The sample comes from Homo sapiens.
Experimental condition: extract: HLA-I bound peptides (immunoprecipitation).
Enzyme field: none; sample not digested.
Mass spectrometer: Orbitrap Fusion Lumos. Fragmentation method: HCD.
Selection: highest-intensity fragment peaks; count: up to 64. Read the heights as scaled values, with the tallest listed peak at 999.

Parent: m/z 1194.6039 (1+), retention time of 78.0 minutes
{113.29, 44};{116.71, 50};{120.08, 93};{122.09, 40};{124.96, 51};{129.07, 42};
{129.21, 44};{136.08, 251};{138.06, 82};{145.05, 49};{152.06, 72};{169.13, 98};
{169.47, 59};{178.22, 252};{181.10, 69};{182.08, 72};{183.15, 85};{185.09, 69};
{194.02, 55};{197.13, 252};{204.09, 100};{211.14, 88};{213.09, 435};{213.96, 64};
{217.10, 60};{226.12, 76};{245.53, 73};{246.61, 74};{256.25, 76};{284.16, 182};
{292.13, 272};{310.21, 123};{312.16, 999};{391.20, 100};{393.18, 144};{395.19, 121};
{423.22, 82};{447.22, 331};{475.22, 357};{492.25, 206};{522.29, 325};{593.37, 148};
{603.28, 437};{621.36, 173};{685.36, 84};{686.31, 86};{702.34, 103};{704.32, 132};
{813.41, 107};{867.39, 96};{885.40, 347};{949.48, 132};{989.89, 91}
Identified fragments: 182.08 (y1), 885.40 (y7), 197.13 (b2), 310.21 (b3), 522.29 (b5), 621.36 (b6), 393.18 (y3-H2O), 867.39 (y7-H2O), 169.13 (a2), 593.37 (a6), 312.16 (int PDV), 391.20 (int VYQ), 423.22 (int PIPD), 475.22 (int PDVY), 492.25 (int VYQT), 603.28 (int PDVYQ), 685.36 (int PIPDVY), 704.32 (int PDVYQT), 136.08 (immonium Y)
Top hit: VPIPDVYQTY
Match confidence: 99%
Modified residues: none
Formula: C57H83N11O17
Backbone bonds with an ion: 5 of 9
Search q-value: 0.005
From protein: RNA-binding protein 47 (RBM47, A0AV96)
Residues: 584-593
Measured neutral mass: 1193.597 Da
Stretches of unproven order: V1-P2, P4-D5, Y7-T9